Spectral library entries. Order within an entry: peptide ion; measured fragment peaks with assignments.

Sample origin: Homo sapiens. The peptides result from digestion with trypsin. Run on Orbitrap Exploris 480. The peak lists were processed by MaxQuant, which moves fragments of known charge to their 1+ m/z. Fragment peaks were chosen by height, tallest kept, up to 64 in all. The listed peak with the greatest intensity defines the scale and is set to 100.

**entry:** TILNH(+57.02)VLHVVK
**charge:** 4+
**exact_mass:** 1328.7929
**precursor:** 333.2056
MZ=142.123 height=11,
MZ=143.118 height=6,
MZ=147.113 height=34 assignment=y1+,
MZ=167.093 height=13,
MZ=169.134 height=10,
MZ=171.149 height=5,
MZ=183.113 height=4,
MZ=187.144 height=100 assignment=a2+,
MZ=199.180 height=7,
MZ=209.140 height=6 assignment=internal HV-CO,
MZ=211.108 height=3,
MZ=215.139 height=6 assignment=b2+,
MZ=228.170 height=3 assignment=y2-H2O+,
MZ=237.135 height=7 assignment=internal HV,
MZ=241.658 height=7 assignment=y4++,
MZ=246.181 height=21 assignment=y2+,
MZ=251.150 height=3 assignment=internal LH,
MZ=257.630 height=6,
MZ=272.653 height=3,
MZ=292.104 height=4,
MZ=303.690 height=4,
MZ=307.165 height=3,
MZ=309.131 height=9 assignment=internal NH(+57.02),
MZ=315.677 height=4,
MZ=322.187 height=3,
MZ=329.191 height=2 assignment=b8+++,
MZ=329.675 height=13,
MZ=334.866 height=7 assignment=y8+++,
MZ=345.250 height=10 assignment=y3+,
MZ=350.219 height=5 assignment=internal VLH,
MZ=363.706 height=5,
MZ=366.886 height=9,
MZ=372.219 height=16,
MZ=372.561 height=44 assignment=y9+++,
MZ=377.703 height=4,
MZ=379.209 height=5,
MZ=386.217 height=20,
MZ=408.199 height=6 assignment=internal NH(+57.02)V,
MZ=410.256 height=5 assignment=y10+++,
MZ=421.753 height=4,
MZ=422.216 height=11 assignment=internal LNH(+57.02),
MZ=435.750 height=10,
MZ=442.760 height=2,
MZ=444.775 height=11 assignment=y7++,
MZ=449.287 height=2 assignment=internal VLHV,
MZ=482.308 height=8 assignment=y4+,
MZ=485.285 height=4,
MZ=493.284 height=7 assignment=b8++,
MZ=501.796 height=20 assignment=y8++,
MZ=504.256 height=4,
MZ=521.283 height=15 assignment=internal LNH(+57.02)V,
MZ=544.300 height=4 assignment=internal H(+57.02)VLH,
MZ=549.827 height=3 assignment=y9-NH3++,
MZ=558.338 height=14 assignment=y9++,
MZ=595.391 height=3 assignment=y5+,
MZ=617.341 height=2,
MZ=634.367 height=9,
MZ=641.316 height=2,
MZ=658.342 height=9,
MZ=694.460 height=4 assignment=y6+,
MZ=743.433 height=2,
MZ=757.410 height=4,
MZ=771.427 height=8,
MZ=870.496 height=2
Est. probability: 0.90

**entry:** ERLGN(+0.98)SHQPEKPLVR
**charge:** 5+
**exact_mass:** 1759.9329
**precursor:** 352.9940
MZ=159.515 height=8,
MZ=167.082 height=6,
MZ=173.512 height=20,
MZ=175.119 height=34 assignment=y1+,
MZ=177.119 height=33,
MZ=182.081 height=10,
MZ=183.149 height=8 assignment=internal PL-CO,
MZ=187.144 height=8,
MZ=187.509 height=24,
MZ=188.508 height=6,
MZ=195.525 height=24,
MZ=197.024 height=9,
MZ=204.038 height=22,
MZ=205.538 height=9,
MZ=209.522 height=7,
MZ=211.144 height=7 assignment=internal PL,
MZ=215.139 height=6,
MZ=218.035 height=11,
MZ=225.098 height=21 assignment=internal SH,
MZ=227.102 height=9 assignment=internal PE,
MZ=230.150 height=8,
MZ=240.131 height=6,
MZ=240.147 height=17,
MZ=242.666 height=42 assignment=y4++,
MZ=245.143 height=8,
MZ=248.160 height=37,
MZ=260.197 height=6,
MZ=261.090 height=7,
MZ=266.125 height=8 assignment=internal HQ,
MZ=268.140 height=95 assignment=b2-H2O+,
MZ=269.124 height=18 assignment=b2-NH3+,
MZ=274.187 height=13 assignment=y2+,
MZ=286.151 height=18 assignment=b2+,
MZ=298.122 height=9,
MZ=355.203 height=6,
MZ=361.245 height=25,
MZ=368.548 height=6 assignment=y9+++,
MZ=368.885 height=7 assignment=y9+++ isotope,
MZ=374.011 height=7,
MZ=381.225 height=29 assignment=b3-H2O+,
MZ=387.271 height=21 assignment=y3+,
MZ=391.886 height=6,
MZ=397.560 height=24 assignment=y10+++,
MZ=406.186 height=7,
MZ=419.761 height=12 assignment=y7++,
MZ=435.064 height=15,
MZ=435.902 height=28 assignment=y11+++,
MZ=438.247 height=9 assignment=b4-H2O+,
MZ=454.909 height=15 assignment=y12+++,
MZ=468.183 height=9 assignment=internal N(+0.98)SHQ,
MZ=474.786 height=9 assignment=y8-H2O++,
MZ=475.281 height=14 assignment=y8-NH3++,
MZ=476.271 height=9,
MZ=484.324 height=100 assignment=y4+,
MZ=497.309 height=7,
MZ=525.205 height=8,
MZ=525.304 height=12,
MZ=577.276 height=7,
MZ=591.299 height=19,
MZ=595.836 height=18 assignment=y10++,
MZ=603.315 height=7,
MZ=612.418 height=11 assignment=y5+,
MZ=621.328 height=17,
MZ=838.513 height=15 assignment=y7+
Est. probability: 0.85
Other possibilities: ERLGNSHQ(+0.98)PEKPLVR (confidence 0.10)

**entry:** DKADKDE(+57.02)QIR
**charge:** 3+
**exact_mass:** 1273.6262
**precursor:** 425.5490
MZ=139.087 height=7,
MZ=141.066 height=7,
MZ=147.113 height=21,
MZ=158.093 height=7 assignment=y1-NH3+,
MZ=159.077 height=12,
MZ=167.081 height=8,
MZ=175.119 height=62 assignment=y1+,
MZ=183.113 height=8,
MZ=184.108 height=13,
MZ=195.076 height=19,
MZ=199.108 height=7,
MZ=209.092 height=23,
MZ=209.103 height=11,
MZ=213.087 height=15,
MZ=218.150 height=18,
MZ=226.119 height=33 assignment=b2-H2O+,
MZ=241.082 height=8,
MZ=244.129 height=15 assignment=b2+,
MZ=249.098 height=9,
MZ=259.075 height=8,
MZ=262.621 height=9,
MZ=288.203 height=21 assignment=y2+,
MZ=354.675 height=17,
MZ=355.209 height=14,
MZ=381.866 height=31,
MZ=387.542 height=22,
MZ=387.613 height=6,
MZ=390.869 height=16,
MZ=404.707 height=13,
MZ=408.209 height=9,
MZ=409.190 height=8,
MZ=414.207 height=10,
MZ=414.535 height=6,
MZ=415.217 height=7,
MZ=416.262 height=16 assignment=y3+,
MZ=419.880 height=14,
MZ=420.208 height=18,
MZ=420.531 height=17,
MZ=420.860 height=11,
MZ=423.228 height=13 assignment=y6++,
MZ=423.729 height=32,
MZ=430.193 height=8 assignment=b4+,
MZ=453.162 height=7,
MZ=466.241 height=11,
MZ=480.741 height=13 assignment=y7++,
MZ=481.242 height=32,
MZ=506.225 height=8,
MZ=507.757 height=11,
MZ=516.261 height=26 assignment=y8++,
MZ=516.761 height=100,
MZ=524.235 height=56,
MZ=552.230 height=27,
MZ=569.257 height=8,
MZ=585.802 height=7,
MZ=586.297 height=8,
MZ=597.314 height=7,
MZ=602.326 height=19 assignment=y4+,
MZ=603.328 height=22,
MZ=677.304 height=9,
MZ=680.289 height=7,
MZ=714.354 height=9,
MZ=717.353 height=35 assignment=y5+,
MZ=718.356 height=48,
MZ=846.450 height=11
Est. probability: 0.90

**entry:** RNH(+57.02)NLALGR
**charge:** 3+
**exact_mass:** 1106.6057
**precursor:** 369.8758
MZ=116.071 height=6,
MZ=120.081 height=17,
MZ=127.050 height=6,
MZ=129.102 height=25,
MZ=130.086 height=4,
MZ=136.076 height=2,
MZ=143.082 height=2,
MZ=145.097 height=3,
MZ=147.113 height=6,
MZ=157.109 height=3 assignment=y1-H2O+,
MZ=157.134 height=5 assignment=internal LA-CO,
MZ=158.092 height=8 assignment=y1-NH3+,
MZ=167.093 height=28,
MZ=171.138 height=3,
MZ=172.108 height=2,
MZ=174.135 height=3,
MZ=175.119 height=23 assignment=y1+,
MZ=185.129 height=3 assignment=internal LA,
MZ=195.077 height=2,
MZ=210.608 height=5,
MZ=215.114 height=9 assignment=y2-NH3+,
MZ=218.571 height=9,
MZ=219.122 height=58,
MZ=219.569 height=3,
MZ=224.114 height=4 assignment=b3-H2O++,
MZ=224.606 height=11 assignment=b3-NH3++,
MZ=228.135 height=4 assignment=internal NL,
MZ=232.141 height=10 assignment=y2+,
MZ=233.120 height=100 assignment=b3++,
MZ=236.143 height=5,
MZ=241.633 height=4,
MZ=242.666 height=4,
MZ=267.630 height=4,
MZ=268.143 height=6,
MZ=271.152 height=14 assignment=b2+,
MZ=276.143 height=8,
MZ=281.628 height=6 assignment=b4-NH3++,
MZ=290.141 height=60 assignment=b4++,
MZ=315.660 height=3,
MZ=324.173 height=15,
MZ=328.198 height=5 assignment=y3-NH3+,
MZ=332.685 height=13,
MZ=338.184 height=10,
MZ=345.224 height=22 assignment=y3+,
MZ=346.683 height=12 assignment=b5++,
MZ=350.198 height=3,
MZ=358.527 height=4,
MZ=359.691 height=5,
MZ=364.200 height=24 assignment=prec-NH3+++,
MZ=373.688 height=3 assignment=b6-NH3++,
MZ=376.194 height=3,
MZ=381.225 height=2,
MZ=382.200 height=6 assignment=b6++,
MZ=385.718 height=4,
MZ=389.250 height=3,
MZ=416.262 height=43 assignment=y4+,
MZ=426.246 height=3,
MZ=436.242 height=4,
MZ=484.323 height=10,
MZ=529.345 height=17 assignment=y5+,
MZ=539.331 height=3,
MZ=579.275 height=8 assignment=b4+,
MZ=626.363 height=5 assignment=y6-NH3+,
MZ=643.389 height=23 assignment=y6+
Est. probability: 0.85